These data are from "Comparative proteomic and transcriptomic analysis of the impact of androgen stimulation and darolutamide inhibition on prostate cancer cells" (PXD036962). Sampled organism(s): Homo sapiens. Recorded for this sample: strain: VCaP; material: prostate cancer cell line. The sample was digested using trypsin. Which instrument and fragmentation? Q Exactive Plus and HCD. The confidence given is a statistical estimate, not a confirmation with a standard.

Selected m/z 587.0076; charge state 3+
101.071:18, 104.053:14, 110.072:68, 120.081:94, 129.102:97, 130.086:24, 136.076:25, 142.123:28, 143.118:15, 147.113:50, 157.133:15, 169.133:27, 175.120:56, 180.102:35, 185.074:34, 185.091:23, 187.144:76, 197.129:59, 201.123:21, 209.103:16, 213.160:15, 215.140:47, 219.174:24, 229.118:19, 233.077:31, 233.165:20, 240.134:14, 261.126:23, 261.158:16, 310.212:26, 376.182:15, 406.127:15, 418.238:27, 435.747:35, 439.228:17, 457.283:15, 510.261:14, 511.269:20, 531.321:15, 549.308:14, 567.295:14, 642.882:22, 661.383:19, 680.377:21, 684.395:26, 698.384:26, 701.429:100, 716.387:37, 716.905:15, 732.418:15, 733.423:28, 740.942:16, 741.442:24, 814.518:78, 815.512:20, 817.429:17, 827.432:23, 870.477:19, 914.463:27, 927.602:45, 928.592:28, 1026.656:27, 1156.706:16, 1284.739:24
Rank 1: LTLM[Oxidation]EEVLLLGLKDR
Reliability: very high
Calculated mass: 1757.9961 Da
Source protein: Golgi phosphoprotein 3 (GOLPH3, Q9H4A6)
Species: Homo sapiens
Precursor neutral mass: 1758.001 Da
Peaks accounted for: 104.053 is M immonium, 175.120 is y(1), 187.144 is a(2), 197.129 is b(2)-H2O, 215.140 is b(2), 310.212 is b(3)-H2O, 406.127 is int. M[Oxidation]EE, 418.238 is y(3), 531.321 is y(4), 549.308 is y(14) 3+, 642.882 is y(11) 2+, 684.395 is y(6)-NH3, 701.429 is y(6), 716.387 is y(12) 2+, 814.518 is y(7), 927.602 is y(8), 1026.656 is y(9), 1284.739 is y(11)